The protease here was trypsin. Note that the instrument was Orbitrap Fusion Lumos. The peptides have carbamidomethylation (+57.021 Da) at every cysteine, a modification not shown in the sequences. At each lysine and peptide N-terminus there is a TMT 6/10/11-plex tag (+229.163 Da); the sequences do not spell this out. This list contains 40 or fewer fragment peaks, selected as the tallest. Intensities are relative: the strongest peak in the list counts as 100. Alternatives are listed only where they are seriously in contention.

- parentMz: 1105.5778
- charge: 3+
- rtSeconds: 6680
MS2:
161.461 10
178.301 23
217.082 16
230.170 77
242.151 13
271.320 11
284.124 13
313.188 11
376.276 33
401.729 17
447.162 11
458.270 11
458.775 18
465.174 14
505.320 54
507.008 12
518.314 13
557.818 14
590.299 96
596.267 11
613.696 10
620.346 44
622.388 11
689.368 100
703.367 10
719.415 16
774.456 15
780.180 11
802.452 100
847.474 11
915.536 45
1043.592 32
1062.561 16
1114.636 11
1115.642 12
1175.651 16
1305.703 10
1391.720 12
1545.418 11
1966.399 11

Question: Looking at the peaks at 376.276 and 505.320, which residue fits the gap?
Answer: Gap: 129.044 | Match: glutamate (E) | Residue mass: 129.043

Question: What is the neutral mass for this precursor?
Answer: 3313.712 Da, where the mass equals 3 times (m/z − 1.00728).

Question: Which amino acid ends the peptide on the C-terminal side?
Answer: That is lysine (K).

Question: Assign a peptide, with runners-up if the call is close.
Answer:
  GTSDVLLQAETLAEEHSELSQQVDEK - 99%

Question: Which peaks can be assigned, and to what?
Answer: 689.368 b5+ | 802.452 b6+ | 590.299 b4+ | 230.170 tag ion | 505.320 y2+ | 915.536 b7+ | 620.346 y3+ | 376.276 y1+ | 1043.592 b8+ | 1175.651 y8+ | 719.415 y4+ | 217.082 int(SE) | 1062.561 y7+ | 774.456 a6+ | 242.151 int(LQ) | 1391.720 y10+ | 1115.642 b9+ M+1 | 847.474 y5+ | 1114.636 b9+ | 313.188 int(LQA)